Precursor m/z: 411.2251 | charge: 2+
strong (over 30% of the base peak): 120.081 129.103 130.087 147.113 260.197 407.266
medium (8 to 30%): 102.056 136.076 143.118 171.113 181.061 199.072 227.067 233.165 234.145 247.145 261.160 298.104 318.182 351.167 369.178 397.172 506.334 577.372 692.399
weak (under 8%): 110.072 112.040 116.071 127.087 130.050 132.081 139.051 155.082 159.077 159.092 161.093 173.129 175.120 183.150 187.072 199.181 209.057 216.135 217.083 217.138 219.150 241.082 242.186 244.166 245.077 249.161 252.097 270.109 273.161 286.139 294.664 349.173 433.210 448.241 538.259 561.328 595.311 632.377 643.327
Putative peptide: EDAVFLK (confident)
Monoisotopic mass: 820.4331 Da; Bonds covered: 6 of 6; Observed mass: 820.436 Da; Residues whose order the peaks leave open: none
Annotated peaks: 102.056: a1 | 120.081: imm. F | 129.103: y1-H2O | 130.087: y1-NH3 | 143.118: int AV-CO | 147.113: y1 | 159.077: int DA-CO | 171.113: int AV | 187.072: int DA | 217.083: a2 | 219.150: int VF-CO | 227.067: b2-H2O | 233.165: int FL-CO | 242.186: y2-H2O | 245.077: b2 | 247.145: int VF | 260.197: y2 | 261.160: int FL | 286.139: int DAV | 298.104: b3-H2O | 318.182: int AVF | 397.172: b4-H2O | 407.266: y3 | 433.210: int DAVF | 506.334: y4 | 577.372: y5 | 692.399: y6

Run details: Digestion was done with trypsin. Acquired on Q Exactive Plus.